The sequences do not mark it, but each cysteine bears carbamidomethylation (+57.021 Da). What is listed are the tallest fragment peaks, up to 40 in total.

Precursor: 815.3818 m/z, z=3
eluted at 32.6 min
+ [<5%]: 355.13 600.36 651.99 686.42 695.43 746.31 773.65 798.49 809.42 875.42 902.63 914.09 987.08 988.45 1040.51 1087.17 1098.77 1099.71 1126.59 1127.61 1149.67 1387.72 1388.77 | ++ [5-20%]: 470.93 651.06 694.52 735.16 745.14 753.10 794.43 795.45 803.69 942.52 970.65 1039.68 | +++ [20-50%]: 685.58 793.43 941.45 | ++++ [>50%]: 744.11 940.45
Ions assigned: 793.43 -> y7, 940.45 -> y8, 470.93 -> y8++, 1039.68 -> y9, 1126.59 -> y10, 914.09 -> y18++, 1087.17 -> y21++, 875.42 -> b9, 988.45 -> b10, 753.10 -> b16++, 1149.67 -> b23++, 1127.61 -> y22-H2O++, 651.06 -> b14-H2O++, 1387.72 -> b15-H2O, 694.52 -> b15-H2O++, 744.11 -> b16-H2O++, 794.43 -> y7 isotope, 941.45 -> y8 isotope, 1040.51 -> y9 isotope, 1388.77 -> b15-H2O isotope
Putative peptide: ATVTNMGAELGATTSVFPSDDMTK
Estimated confidence: high
Elemental formula: C102H166N26O39S2 | Monoisotopic mass: 2443.1247 Da | Share of listed intensity explained: 71% | Residues whose order the peaks leave open: A1-V3, T4-M6, G7-E9, G11-T14, P18-T23

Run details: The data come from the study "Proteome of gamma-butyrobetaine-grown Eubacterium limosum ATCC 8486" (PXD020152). The sample derives from Eubacterium limosum. Digestion enzyme: trypsin. Measurements were performed with Orbitrap Fusion as the instrument. Fragments were measured at unit resolution, so match them within 0.5 m/z.